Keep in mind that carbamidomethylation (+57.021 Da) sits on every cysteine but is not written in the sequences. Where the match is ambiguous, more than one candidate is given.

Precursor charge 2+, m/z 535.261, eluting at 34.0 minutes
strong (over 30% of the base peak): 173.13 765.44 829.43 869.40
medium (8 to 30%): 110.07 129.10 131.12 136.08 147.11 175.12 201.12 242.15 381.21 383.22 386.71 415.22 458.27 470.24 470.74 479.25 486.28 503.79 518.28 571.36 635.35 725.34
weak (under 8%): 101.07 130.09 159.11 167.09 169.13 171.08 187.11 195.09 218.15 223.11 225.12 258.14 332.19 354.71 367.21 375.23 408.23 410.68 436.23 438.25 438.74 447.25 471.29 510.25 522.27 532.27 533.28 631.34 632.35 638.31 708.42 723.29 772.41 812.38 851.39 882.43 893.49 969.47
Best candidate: SLGSSQEYAK
Match probability: 0.99
Elemental formula: C45H72N12O18
Source protein: [F-actin]-monooxygenase MICAL2 (Mical2, Q8BML1)
Protein positions: 696-705
Species: Mus musculus
Neutral mass: 1068.507 Da
Annotation: immonium Q (101.07); y1-H2O (129.10); y1-NH3 (130.09); immonium Y (136.08); y1 (147.11); a2 (173.13); b2 (201.12); y2 (218.15); b3 (258.14); y3 (381.21); y4 (510.25); y5 (638.31); y6 (725.34); y7 (812.38); y8-H2O (851.39); y8 (869.40)
Probably co-isolated: LQGHLM(ox)TVR (2+), giving y1 (175.12); b2 (242.15); y3 (375.23); b4 (436.23); y4 (522.27); y5 (635.35); y7 (829.43)

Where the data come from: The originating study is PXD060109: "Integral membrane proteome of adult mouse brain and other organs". The specimen is from Mus musculus. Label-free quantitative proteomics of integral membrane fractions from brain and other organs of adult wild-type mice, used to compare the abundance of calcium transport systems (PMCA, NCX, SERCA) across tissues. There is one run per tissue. Recorded for this sample: genotype: wild type; material: lung; extract: integral membrane fraction (carbonate-extracted); time: adult. Protein cleavage by trypsin.